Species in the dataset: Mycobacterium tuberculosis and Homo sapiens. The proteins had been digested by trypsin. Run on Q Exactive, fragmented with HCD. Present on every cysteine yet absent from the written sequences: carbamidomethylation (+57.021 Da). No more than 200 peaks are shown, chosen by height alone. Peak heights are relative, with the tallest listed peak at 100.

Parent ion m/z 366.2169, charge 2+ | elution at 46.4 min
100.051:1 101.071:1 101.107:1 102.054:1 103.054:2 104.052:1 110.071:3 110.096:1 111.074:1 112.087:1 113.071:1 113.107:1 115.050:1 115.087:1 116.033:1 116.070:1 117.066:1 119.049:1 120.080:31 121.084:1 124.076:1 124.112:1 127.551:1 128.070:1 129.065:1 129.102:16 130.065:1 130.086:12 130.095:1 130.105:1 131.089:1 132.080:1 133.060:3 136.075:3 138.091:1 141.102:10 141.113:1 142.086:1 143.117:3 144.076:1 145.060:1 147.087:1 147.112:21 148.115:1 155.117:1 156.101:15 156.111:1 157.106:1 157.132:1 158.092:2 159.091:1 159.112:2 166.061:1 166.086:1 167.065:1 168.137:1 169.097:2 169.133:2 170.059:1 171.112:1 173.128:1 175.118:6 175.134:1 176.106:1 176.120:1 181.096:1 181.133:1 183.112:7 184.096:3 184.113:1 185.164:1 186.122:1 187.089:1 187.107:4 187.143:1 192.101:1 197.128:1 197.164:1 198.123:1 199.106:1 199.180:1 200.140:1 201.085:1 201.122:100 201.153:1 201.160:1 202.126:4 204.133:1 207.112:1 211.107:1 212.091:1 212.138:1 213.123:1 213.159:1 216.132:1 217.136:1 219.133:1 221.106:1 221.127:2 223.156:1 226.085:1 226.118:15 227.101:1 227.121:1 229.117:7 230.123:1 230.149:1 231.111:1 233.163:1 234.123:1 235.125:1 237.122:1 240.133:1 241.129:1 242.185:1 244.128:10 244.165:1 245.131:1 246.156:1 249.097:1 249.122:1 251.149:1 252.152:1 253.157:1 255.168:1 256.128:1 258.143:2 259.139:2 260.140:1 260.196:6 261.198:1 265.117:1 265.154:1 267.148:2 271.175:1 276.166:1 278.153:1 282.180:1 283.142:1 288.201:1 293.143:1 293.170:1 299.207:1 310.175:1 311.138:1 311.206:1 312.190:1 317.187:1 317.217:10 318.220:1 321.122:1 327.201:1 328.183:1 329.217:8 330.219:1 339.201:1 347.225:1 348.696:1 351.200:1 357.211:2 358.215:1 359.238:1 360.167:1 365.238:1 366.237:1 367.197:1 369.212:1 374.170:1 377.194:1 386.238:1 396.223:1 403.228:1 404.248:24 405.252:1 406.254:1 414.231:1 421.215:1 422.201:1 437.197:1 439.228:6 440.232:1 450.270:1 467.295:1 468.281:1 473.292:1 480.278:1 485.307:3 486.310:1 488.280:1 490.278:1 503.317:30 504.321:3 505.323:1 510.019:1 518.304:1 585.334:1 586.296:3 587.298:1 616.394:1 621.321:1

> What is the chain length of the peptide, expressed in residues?
Residue count: 7.

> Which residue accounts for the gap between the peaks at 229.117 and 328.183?
The gap equals 99.066 and corresponds to valine (V), which has a residue mass of 99.068.

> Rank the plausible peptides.
DIVSGLK (near certain, 98%)

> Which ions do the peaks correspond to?
a2+ at 201.122, y5+ at 503.317, y4+ at 404.248, y1+ at 147.112, y1-H2O+ at 129.102, int. VSG-H2O at 226.118, y1-NH3+ at 130.086, y3+ at 317.217, int. VSG at 244.128, b2+ at 229.117, y2+ at 260.196, a2+ isotope at 202.126, int. VS at 187.107, int. GL-CO at 143.117, y5-H2O+ at 485.307, y5+ isotope at 504.321, int. SGL at 258.143, prec-H2O++ at 357.211, int. VS-H2O at 169.097, int. VS-CO at 159.112, y4+ isotope at 405.252, int. IV-CO at 185.164, y4-H2O+ at 386.238, y2-H2O+ at 242.185, int. GL at 171.112, int. SG at 145.060, int. VSG isotope at 245.131, y1+ isotope at 148.115, y3+ isotope at 318.220, b2-H2O+ at 211.107, int. VSG-H2O isotope at 227.121, y5+ 2nd isotope at 505.323, imm. K at 101.107, int. SGL-H2O at 240.133, int. IV at 213.159, b3-H2O+ at 310.175, y3-H2O+ at 299.207, y6+ at 616.394, int. SG-CO at 117.066, y4+ 2nd isotope at 406.254, y2+ isotope at 261.198, y1-NH3+ isotope at 131.089, b3+ at 328.183, y5-H2O+ isotope at 486.310